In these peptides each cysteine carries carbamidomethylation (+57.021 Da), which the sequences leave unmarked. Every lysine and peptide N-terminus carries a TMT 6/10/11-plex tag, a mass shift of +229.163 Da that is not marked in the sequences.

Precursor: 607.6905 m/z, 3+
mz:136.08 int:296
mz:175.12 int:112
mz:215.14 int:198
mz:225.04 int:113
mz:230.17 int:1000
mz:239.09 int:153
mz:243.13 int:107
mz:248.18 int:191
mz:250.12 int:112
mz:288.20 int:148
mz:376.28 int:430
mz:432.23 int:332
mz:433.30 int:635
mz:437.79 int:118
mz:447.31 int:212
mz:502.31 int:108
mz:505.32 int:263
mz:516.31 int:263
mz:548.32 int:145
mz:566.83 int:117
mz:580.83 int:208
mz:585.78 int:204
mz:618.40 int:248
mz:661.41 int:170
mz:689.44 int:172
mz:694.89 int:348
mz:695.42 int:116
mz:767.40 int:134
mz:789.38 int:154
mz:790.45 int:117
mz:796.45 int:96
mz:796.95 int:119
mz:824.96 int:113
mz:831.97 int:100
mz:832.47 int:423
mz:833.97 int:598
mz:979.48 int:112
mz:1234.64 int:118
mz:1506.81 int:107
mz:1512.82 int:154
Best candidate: SDKLEELDGK (prob. 0.99)
Elemental formula: C71[13C]12H140N15[15N]3O26
Calculated monoisotopic mass: 1820.0500 Da
Precursor mass error: -0.2 ppm
Intensity explained: 42%
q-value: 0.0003
From protein: EMILIN-2 (EMILIN2, Q9BXX0)
Organism: Homo sapiens
Order taken from the database: S1-D2, K3-E5
Peak identities: 230.17 -> cleaved tag | 433.30 -> y2 | 376.28 -> y1 | 694.89 -> b8^2 | 432.23 -> b2 | 516.31 -> b5^2 | 580.83 -> b6^2 | 661.41 -> y4 | 548.32 -> y3 | 790.45 -> y5 | 695.42 -> y8^2

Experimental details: Species sampled: Homo sapiens. The sample: material: lung tissue; clinical group: never-smoker lung adenocarcinoma without EGFR or ALK alteration; extract: tryptic peptides, high-pH reversed-phase fraction, global proteome; fraction: 12. The digesting enzyme was trypsin. Measured on Q Exactive (HCD).